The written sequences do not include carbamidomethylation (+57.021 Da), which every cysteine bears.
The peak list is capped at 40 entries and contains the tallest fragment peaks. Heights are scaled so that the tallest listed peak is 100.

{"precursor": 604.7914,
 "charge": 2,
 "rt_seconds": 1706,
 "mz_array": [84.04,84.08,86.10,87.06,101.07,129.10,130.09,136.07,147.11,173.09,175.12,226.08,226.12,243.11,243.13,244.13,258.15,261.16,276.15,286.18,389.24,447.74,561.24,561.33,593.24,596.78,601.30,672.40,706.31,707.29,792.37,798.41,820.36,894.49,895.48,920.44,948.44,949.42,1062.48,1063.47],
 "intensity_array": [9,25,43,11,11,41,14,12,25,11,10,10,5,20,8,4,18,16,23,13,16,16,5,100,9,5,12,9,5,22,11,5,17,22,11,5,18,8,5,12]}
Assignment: RCFENLQNK
Reliability: very high
PTMs: only the fixed ones
Intensity explained: 43%
Bond coverage: 5 of 8
Neutral mass: 1207.568 Da
Fragment ions:
84.04: E-H2O immonium
84.08: K-NH3 immonium
86.10: L/I immonium
87.06: N immonium
101.07: Q immonium
129.10: y1-H2O
130.09: y1-NH3
147.11: y1
244.13: y2-NH3
261.16: y2
593.24: b4
707.29: b5
820.36: b6
920.44: a7
948.44: b7
1062.48: b8

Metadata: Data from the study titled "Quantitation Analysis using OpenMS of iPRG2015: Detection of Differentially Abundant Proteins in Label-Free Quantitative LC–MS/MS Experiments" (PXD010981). Biological source: Saccharomyces cerevisiae. Protein digestion was performed with trypsin. These are HCD spectra acquired on Q Exactive.